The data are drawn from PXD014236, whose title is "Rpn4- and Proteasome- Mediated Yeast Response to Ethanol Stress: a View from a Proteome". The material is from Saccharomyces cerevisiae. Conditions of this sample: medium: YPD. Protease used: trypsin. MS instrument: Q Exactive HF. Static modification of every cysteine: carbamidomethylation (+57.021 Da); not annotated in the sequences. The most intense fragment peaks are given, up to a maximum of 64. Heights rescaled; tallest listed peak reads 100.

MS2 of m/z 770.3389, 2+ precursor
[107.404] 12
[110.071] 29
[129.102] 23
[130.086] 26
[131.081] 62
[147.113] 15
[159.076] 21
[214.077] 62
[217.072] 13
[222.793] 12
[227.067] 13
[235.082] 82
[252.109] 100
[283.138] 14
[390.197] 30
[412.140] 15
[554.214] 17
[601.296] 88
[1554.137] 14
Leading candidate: NHCAAHFTPNAGDK
Confidence: probable, 90%
Next best: none close
Mods: only the fixed ones | Elemental formula: C64H94N22O21S | Theoretical neutral mass: 1538.6685 Da | Error: -3.4 ppm | Intensity explained: 68% | Bonds covered: 6 of 13 | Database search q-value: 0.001 | Protein: Methionine aminopeptidase 2 (MAP2, P38174) | Specificity: one end was not made by the enzyme
Explained peaks: 110.071 [imm H], 129.102 [y1-H2O+], 130.086 [y1-NH3+], 147.113 [y1+], 235.082 [b2-NH3+], 252.109 [b2+], 283.138 [int. PNA], 390.197 [y4+], 412.140 [b3+], 554.214 [b5+], 601.296 [y6+]